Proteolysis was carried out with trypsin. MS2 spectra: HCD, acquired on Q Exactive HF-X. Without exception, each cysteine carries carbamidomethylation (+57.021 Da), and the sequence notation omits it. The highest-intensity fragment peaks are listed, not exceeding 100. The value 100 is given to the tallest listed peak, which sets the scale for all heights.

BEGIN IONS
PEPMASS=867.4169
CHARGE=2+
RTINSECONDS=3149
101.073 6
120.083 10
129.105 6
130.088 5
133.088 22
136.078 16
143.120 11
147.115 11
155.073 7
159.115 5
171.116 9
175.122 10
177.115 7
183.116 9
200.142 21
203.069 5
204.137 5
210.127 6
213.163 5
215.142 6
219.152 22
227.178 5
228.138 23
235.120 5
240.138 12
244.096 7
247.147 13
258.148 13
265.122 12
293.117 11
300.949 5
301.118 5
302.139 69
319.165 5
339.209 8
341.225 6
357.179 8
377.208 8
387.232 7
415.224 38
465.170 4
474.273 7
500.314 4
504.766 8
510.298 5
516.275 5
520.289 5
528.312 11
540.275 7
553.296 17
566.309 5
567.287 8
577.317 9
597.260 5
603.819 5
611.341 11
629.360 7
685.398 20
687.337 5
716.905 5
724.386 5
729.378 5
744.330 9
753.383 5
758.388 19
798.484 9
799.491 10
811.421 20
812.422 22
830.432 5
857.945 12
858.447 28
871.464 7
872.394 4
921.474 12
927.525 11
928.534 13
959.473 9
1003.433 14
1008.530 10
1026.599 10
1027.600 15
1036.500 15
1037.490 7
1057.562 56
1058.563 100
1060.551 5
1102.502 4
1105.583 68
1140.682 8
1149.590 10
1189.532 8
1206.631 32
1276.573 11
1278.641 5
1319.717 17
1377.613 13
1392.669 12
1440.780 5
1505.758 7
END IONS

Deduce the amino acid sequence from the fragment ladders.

The precursor has m/z 867.4169 and charge 2+, which gives a neutral mass of 1732.819 Da.

y ladder as read from the C-terminus, with water plus a proton (19.018) as the base:
y1 147.115: +128.097 = K
y2 204.137: +57.022 = G
y3 319.165: +115.028 = D
y5 597.260: +278.095 = possibly D + Y, or F + M, or M + M(+15.99)
y6 744.330: +147.070 = F
y7 872.394: +128.064 = Q
y8 1003.433: +131.039 = M
y9 1102.502: +99.069 = V
y10 1189.532: +87.030 = S
y11 1276.573: +87.041 = S
y12 1377.613: +101.040 = T
From the last y ion up to MH+: 356.21 = a gap (residues unknown)

b series (read from the N-terminus; start 1.007, a proton):
b2 171.116: +170.109 = possibly A + V, or G + L/I
b3 258.148: +87.032 = S

Between the cleavages of b 258.148 and y 1377.613, by the precursor mass: 99.07 = V

These steps get as far as {170.109}SVTSSVMQF{278.095}DGK, leaving the gaps open.

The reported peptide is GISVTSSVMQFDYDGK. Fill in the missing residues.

170.109 Da is GI, whose residues add up to 170.106.
278.095 Da is DY, whose residues add up to 278.090.
Its calculated mass is 1732.798 Da, and the precursor gives 1732.819.

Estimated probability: 99%
Interpreted peaks: Q immonium 101.073 | F immonium 120.083 | y(1)-H2O+ 129.105 | y(1)-NH3+ 130.088 | Y immonium 136.078 | a(2)+ 143.120 | y(1)+ 147.115 | b(2)+ 171.116 | y(2)+ 204.137 | b(3)-H2O+ 240.138 | b(3)+ 258.148 | y(3)-NH3+ 302.139 | y(3)+ 319.165 | b(4)-H2O+ 339.209 | y(5)+ 597.260 | y(6)+ 744.330 | y(7)+ 872.394 | y(8)+ 1003.433 | y(9)+ 1102.502 | y(10)+ 1189.532 | y(11)+ 1276.573 | y(12)+ 1377.613
Apparently also in the isolation window: SDVLLTPHIAFYTEK (2+), giving b(2)+ 203.069 | y(3)+ 377.208 | b(4)+ 415.224 | b(5)+ 528.312 | y(4)+ 540.275 | b(6)+ 629.360 | y(7)+ 871.464 | y(8)+ 1008.530 | y(9)+ 1105.583 | y(10)+ 1206.631 | y(11)+ 1319.717